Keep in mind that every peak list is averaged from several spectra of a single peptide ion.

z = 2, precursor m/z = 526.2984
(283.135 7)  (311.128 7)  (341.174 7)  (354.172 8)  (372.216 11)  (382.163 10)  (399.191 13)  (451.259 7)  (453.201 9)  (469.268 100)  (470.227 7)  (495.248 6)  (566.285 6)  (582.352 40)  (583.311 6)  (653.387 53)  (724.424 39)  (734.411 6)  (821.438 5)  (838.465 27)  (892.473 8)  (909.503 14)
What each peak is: 372.216 is y(4)+, 469.268 is y(5)+, 582.352 is y(6)+, 653.387 is y(7)+, 724.424 is y(8)+, 838.465 is y(9)+, 909.503 is y(10)+, 399.191 is b(5)+, 470.227 is b(6)+, 583.311 is b(7)+, 821.438 is y(9)-NH3+, 892.473 is y(10)-NH3+, 311.128 is b(4)-NH3+, 382.163 is b(5)-NH3+, 453.201 is b(6)-NH3+, 566.285 is b(7)-NH3+
Possible peptides: {"AAANAALPPGAK": 0.99}
Modifications: none
Elemental formula: C46H78N14O14
Share of listed intensity explained: 90%
Cleavages seen: 7 of 11
Order not shown by the fragments: P9-K12

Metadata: The material is from Zea mays. Fragmentation mode: CID.